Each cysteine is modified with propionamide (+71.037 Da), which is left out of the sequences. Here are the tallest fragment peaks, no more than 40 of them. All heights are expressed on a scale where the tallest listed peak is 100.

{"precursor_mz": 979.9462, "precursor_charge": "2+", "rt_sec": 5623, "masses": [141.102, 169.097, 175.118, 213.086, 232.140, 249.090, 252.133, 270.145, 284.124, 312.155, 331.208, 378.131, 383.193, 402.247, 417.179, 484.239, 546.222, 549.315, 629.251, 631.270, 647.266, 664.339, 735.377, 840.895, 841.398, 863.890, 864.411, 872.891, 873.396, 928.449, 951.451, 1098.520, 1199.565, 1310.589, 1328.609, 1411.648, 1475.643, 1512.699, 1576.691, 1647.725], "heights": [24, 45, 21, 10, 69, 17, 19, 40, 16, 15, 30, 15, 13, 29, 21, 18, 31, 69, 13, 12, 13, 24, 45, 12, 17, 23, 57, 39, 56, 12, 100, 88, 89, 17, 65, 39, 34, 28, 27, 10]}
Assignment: VDPGTM(+15.99)ETFTEADFAVGR - 99%
Mods: oxidation on M6; Intensity explained: 40%; Backbone bonds with an ion: 10 of 17; Order taken from the database: V1-D2, G4-T10
Peak assignments: y1 175.118, y2 232.140, y3 331.208, y4 402.247, y5 549.315, y6 664.339, y7 735.377, y8 864.411, y15 1647.725, y16^2 872.891, b3 312.155, y16-CH4SO^2 840.895, y16-H2O^2 863.890, int TM(+15.99)E 378.131, y16-CH4SO^2 iso1 841.398, y16^2 iso1 873.396

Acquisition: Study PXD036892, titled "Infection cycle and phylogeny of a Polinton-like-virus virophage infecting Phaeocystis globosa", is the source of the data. The study isolates and characterises a virophage (PgVV-14T) that co-infects the alga Phaeocystis globosa together with the giant virus PgV-14T. Proteomics was done on purified viral particles, a virophage-only lysate, and infected versus control cells at early, middle and late infection (4, 6 and 8 h). The peptides result from digestion with trypsin. Fragmentation used: HCD.